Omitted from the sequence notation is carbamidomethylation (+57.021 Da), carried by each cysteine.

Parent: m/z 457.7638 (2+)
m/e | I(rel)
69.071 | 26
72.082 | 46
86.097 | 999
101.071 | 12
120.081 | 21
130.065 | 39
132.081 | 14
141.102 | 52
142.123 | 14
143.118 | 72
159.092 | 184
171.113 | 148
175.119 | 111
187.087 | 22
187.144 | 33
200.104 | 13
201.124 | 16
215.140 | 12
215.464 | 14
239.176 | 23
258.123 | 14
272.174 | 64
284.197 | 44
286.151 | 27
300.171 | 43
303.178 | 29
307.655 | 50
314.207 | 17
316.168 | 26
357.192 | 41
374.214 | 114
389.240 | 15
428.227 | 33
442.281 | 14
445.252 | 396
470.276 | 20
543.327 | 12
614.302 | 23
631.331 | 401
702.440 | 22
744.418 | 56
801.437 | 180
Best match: IGLWAAQR
Confidence in the match: secure, 99%
PTMs: none | Formula: C42H67N13O10 | Precursor mass error: -0.4 ppm | Explained intensity: 89% | From protein: Luciferase-like domain-containing protein (FRAAL6623, Q0RBE0) | Position in protein: 8-15 | Taxon: Frankia alni | Residues the ladder does not order: none
Fragment ions: y1 +R = 175.12 | y2 +Q = 303.18 | y3 +A = 374.21 | y4 +A = 445.25 | y5 +W = 631.33 | y5^2 = 316.17 | y6 +L = 744.42 | y7 +G = 801.44 | b2 +IG = 171.11 | b3 +L = 284.20 | b4 +W = 470.28 | y2-17 = 286.15 | y3-17 = 357.19 | y4-17 = 428.23 | y5-17 = 614.30 | y5-17^2 = 307.66 | a2 = 143.12 | a4 = 442.28 | int AQ = 200.10 | int WA = 258.12 | int LW-28 = 272.17 | int LW = 300.17 | immonium L/I = 86.10 | immonium Q = 101.07 | immonium W = 159.09

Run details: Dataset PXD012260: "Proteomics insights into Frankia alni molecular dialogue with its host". Biological source: Frankia alni ACN14a. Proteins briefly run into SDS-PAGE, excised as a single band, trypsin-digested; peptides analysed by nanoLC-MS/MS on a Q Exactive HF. Sample details: strain: ACN14a. The enzyme used for digestion was trypsin.